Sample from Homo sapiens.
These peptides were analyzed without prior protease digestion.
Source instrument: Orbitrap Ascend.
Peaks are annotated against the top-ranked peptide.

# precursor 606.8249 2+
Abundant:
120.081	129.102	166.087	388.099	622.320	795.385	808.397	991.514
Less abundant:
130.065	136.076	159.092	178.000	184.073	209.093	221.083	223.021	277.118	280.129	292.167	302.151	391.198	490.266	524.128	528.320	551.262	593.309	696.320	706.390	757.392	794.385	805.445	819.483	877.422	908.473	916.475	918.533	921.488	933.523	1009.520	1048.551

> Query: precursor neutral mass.
First m/z − 1.00728, then × 2: 1211.635 Da.

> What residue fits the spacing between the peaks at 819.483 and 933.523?
With a residue mass of 114.043, asparagine (N) matches the gap of 114.040.

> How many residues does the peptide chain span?
The peptide has 10 residues.

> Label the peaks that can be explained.
m/z 166.09: y1 +F
m/z 280.13: y2 +N
m/z 921.49: y8
m/z 292.17: b2 +KY
m/z 593.31: b5 +PGF
m/z 706.39: b6 +L
m/z 819.48: b7 +L
m/z 933.52: b8 +N
m/z 302.15: int. PGF
m/z 528.32: int. PGFLL
m/z 120.08: immonium F
m/z 136.08: immonium Y

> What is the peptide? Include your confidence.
{"KYPGFLLNNF": "99%"}